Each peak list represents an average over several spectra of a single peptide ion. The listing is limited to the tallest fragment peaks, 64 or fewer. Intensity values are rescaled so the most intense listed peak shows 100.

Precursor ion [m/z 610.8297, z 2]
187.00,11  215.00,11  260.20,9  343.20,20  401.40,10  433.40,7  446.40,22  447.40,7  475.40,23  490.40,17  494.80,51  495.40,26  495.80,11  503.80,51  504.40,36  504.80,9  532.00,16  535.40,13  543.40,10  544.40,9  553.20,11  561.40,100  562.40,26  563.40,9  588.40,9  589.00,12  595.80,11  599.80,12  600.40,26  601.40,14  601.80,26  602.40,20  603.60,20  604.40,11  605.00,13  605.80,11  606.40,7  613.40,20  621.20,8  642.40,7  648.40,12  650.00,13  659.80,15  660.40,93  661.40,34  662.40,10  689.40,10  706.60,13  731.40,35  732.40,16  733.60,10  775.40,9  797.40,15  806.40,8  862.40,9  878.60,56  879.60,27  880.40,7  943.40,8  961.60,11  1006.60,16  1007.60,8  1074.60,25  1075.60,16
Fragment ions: 260.20 (y2), 343.20 (b3), 446.40 (y4), 447.40 (y4 M+1), 490.40 (b4), 494.80 (y9-H2O^2+), 503.80 (y9^2+), 543.40 (y5-H2O or b5-H2O), 561.40 (y5), 562.40 (y5 M+1), 601.80 (p-H2O^2+), 660.40 (y6 or b6), 731.40 (y7), 732.40 (y7 M+1), 775.40 (b7), 862.40 (b8), 878.60 (y8), 879.60 (y8 M+1), 943.40 (b9-H2O), 961.60 (b9), 1006.60 (y9), 1007.60 (y9 M+1), 1074.60 (b10), 1075.60 (b10 M+1)
Ranked matches:
#1 DVQFAVDSVLK (confidence 99%)
Mods: none
Elemental formula: C55H89N13O18
Calculated monoisotopic mass: 1219.6449 Da
Explained intensity: 55%

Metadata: organism=Danio rerio. Ion dissociation was performed by CID. Fragment tolerance: 0.5 m/z.